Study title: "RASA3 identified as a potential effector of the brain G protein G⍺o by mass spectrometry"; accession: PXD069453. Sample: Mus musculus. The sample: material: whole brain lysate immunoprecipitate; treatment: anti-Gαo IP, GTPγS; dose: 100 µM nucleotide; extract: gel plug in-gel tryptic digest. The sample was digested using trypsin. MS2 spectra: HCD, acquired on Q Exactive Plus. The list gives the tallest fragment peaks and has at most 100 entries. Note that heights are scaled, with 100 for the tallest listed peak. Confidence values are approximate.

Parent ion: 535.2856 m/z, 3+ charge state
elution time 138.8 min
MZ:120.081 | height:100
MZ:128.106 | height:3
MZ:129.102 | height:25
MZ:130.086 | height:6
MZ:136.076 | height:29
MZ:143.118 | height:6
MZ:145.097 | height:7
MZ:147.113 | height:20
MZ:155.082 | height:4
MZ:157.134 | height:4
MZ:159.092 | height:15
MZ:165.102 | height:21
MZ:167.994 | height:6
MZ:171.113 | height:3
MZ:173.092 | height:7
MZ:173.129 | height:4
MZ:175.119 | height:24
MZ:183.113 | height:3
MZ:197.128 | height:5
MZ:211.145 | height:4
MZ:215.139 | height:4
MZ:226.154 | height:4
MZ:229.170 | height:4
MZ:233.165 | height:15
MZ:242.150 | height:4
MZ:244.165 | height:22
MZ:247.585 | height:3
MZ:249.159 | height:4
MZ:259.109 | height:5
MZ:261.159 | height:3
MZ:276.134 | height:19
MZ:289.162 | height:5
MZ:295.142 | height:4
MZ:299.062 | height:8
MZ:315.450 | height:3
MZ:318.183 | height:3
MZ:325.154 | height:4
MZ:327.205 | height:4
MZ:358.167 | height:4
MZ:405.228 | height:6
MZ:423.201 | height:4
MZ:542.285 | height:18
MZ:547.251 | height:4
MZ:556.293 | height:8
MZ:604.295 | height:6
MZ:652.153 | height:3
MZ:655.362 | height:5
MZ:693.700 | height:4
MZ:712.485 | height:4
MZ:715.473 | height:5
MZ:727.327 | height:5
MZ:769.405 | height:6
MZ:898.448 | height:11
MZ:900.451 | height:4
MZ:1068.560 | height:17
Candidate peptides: {"FQFIGIENIHVMR": "99%"}
Mods: none
Formula: C74H114N20O18S
Calculated mass: 1602.8341 Da
Precursor error: +0.6 ppm
Intensity explained: 47%
Backbone bonds with an ion: 9 of 12
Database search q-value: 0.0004
Source protein: Phosphatidylinositol-3-phosphate phosphatase MTMR7 (Mtmr7, Q9Z2C9)
Position in protein: 268-280
Protein's organism: Mus musculus
Neutral mass: 1602.835 Da
Stretches of unproven order: F1-Q2, G5-I6, V11-M12
What each peak is:
120.081  Imm-F
143.118  internal-IG-CO
171.113  internal-IG
175.119  y1
233.165  internal-FI-CO
259.109  b2-NH3
261.159  internal-FI
276.134  b2
318.183  internal-FIG
405.228  y3
423.201  b3
542.285  y4
655.362  y5
769.405  y6
898.448  y7
1068.560  y9